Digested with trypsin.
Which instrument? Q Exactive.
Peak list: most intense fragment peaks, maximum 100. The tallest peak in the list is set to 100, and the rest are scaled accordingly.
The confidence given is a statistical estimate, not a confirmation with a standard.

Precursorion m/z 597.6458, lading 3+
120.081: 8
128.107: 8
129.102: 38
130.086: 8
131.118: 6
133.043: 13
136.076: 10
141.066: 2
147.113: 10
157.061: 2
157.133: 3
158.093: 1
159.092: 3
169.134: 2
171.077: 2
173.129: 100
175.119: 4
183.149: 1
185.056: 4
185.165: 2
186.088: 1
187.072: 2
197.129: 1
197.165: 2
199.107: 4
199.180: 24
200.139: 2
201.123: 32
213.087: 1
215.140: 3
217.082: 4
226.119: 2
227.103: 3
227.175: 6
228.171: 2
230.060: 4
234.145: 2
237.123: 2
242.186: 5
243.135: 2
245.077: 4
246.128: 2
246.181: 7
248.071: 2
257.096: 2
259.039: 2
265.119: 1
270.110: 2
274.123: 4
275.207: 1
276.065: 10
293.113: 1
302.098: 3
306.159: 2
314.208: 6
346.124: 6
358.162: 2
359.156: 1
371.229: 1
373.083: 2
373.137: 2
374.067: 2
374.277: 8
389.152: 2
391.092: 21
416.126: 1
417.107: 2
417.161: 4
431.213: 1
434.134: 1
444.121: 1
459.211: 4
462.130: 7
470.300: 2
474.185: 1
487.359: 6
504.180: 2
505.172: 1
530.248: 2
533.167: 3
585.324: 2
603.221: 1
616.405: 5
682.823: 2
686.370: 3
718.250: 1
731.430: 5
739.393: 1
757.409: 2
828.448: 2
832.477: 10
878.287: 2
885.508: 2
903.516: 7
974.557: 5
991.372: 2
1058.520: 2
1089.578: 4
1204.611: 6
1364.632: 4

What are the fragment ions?
y1 +K (147.113); y2 +V (246.181); y3 +K (374.277); y4 +L (487.359); y5 +E (616.405); y6 +D (731.430); y7 +T (832.477); y8 +A (903.516); y9 +A (974.557); y10 +D (1089.578); y11 +D (1204.611); y12 +C[Carbamidomethyl] (1364.632); y12++ (682.823); b2 +SI (201.123); b3 +I (314.208); y1-H2O (129.102); y1-NH3 (130.086); y2-H2O (228.171); y8-H2O (885.508); a2 (173.129); DA internal (187.072); II-CO internal (199.180); EL-CO internal (215.140); TD internal (217.082); II internal (227.175); LK internal (242.186); EL internal (243.135); DE internal (245.077); IC[Carbamidomethyl]-CO internal (246.128); C[Carbamidomethyl]D-CO internal (248.071); IC[Carbamidomethyl] internal (274.123); C[Carbamidomethyl]D internal (276.065); DDA internal (302.098); TDE internal (346.124); DEL internal (358.162); DAAT internal (359.156); ELK internal (371.229); DDAA internal (373.137); IC[Carbamidomethyl]D internal (389.152); C[Carbamidomethyl]DD internal (391.092); ATDE internal (417.161); TDEL internal (459.211); C[Carbamidomethyl]DDA internal (462.130); ELKV internal (470.300); IC[Carbamidomethyl]DD internal (504.180); immonium C(cam) (133.043)

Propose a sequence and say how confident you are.
SIIIC[Carbamidomethyl]DDAATDELKVK 0.99

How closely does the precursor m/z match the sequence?
From the calculated m/z, 597.6450, an error of +1.3 ppm follows.

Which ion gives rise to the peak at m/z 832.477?
m/z 832.477 = y7; the last 7 residues (TDELKVK), charge 1+.